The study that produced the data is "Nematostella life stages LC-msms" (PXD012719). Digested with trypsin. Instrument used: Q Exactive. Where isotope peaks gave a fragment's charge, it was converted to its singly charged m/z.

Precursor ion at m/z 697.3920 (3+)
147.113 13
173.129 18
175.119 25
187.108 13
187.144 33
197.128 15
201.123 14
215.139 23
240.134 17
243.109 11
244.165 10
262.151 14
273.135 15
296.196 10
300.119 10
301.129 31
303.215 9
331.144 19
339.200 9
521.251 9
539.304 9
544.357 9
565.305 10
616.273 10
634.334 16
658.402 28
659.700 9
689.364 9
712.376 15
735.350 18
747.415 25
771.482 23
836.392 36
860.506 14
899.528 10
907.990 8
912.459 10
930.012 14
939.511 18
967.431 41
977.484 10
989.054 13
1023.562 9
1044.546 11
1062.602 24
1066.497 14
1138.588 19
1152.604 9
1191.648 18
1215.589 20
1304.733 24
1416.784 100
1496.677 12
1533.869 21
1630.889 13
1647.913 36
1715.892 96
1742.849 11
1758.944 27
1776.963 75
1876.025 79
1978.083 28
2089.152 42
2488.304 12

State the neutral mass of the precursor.
In daltons, 2089.154, from (m/z − 1.00728) × 3.

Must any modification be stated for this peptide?
Modifications to report: none.

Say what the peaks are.
- 175.12: y1
- 187.14: a2
- 197.13: b2-H2O
- 215.14: b2
- 296.20: b3-H2O
- 303.22: y2
- 544.36: y4
- 658.40: y5
- 659.70: y16^3
- 771.48: y6
- 899.53: b8
- 930.01: y15-NH3^2
- 989.05: y16^2
- 1062.60: y8
- 1304.73: y10
- 1533.87: y12
- 1630.89: y13-NH3
- 1647.91: y13
- 1758.94: y14-H2O
- 1776.96: y14
- 1876.03: y15

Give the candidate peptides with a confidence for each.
{"LTVENTKLEYQINQLKR": "99%"}